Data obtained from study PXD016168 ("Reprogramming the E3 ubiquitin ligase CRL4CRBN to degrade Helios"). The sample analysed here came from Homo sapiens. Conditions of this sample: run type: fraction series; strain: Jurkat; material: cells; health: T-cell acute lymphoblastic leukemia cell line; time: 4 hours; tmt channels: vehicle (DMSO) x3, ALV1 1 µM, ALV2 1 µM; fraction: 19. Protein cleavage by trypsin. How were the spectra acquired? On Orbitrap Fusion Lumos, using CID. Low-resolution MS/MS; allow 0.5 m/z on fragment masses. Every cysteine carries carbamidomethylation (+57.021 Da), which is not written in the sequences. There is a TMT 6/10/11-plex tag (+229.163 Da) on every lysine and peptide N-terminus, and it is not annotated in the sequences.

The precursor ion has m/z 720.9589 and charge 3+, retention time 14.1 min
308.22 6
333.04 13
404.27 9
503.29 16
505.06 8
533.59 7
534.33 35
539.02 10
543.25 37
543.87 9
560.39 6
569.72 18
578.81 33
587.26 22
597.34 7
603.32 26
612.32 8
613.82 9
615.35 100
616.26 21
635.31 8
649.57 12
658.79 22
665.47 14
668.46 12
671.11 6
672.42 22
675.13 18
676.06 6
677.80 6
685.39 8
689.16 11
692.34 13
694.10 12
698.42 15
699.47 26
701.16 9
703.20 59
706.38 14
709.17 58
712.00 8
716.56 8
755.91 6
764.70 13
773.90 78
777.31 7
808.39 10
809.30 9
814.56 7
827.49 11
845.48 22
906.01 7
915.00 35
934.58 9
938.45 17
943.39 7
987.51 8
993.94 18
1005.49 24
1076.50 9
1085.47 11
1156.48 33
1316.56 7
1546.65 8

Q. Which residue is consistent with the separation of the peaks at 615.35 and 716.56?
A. The peaks are 101.21 apart, matching threonine (T) with residue mass 101.05.

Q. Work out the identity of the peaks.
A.
m/z 615.35: y6
m/z 773.90: b11^2
m/z 543.25: b7^2
m/z 915.00: b14^2
m/z 578.81: b8^2
m/z 1156.48: b8
m/z 603.32: y11-H2O^2
m/z 699.47: y7-NH3
m/z 1005.49: y9
m/z 658.79: b9^2
m/z 845.48: y8
m/z 616.26: y6 M+1
m/z 569.72: b8-H2O^2
m/z 993.94: b16^2
m/z 938.45: b6
m/z 503.29: y9^2
m/z 698.42: y7-H2O
m/z 1085.47: b7
m/z 827.49: y8-H2O
m/z 539.02: y10^2
m/z 934.58: b15-H2O^2
m/z 404.27: y4
m/z 1076.50: y10
m/z 612.32: y11^2
m/z 987.51: y9-H2O
m/z 1546.65: b11
m/z 716.56: y7
m/z 906.01: b14-H2O^2
m/z 943.39: b15^2
m/z 597.34: y6-H2O
m/z 1316.56: b9
m/z 308.22: y6^2

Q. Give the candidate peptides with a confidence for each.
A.
1. DCCGSEM[+15.9949]ACETPNAGTR, very strong, 99%

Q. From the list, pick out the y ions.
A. y4, y6, y7, y8, y9, y10 and y11.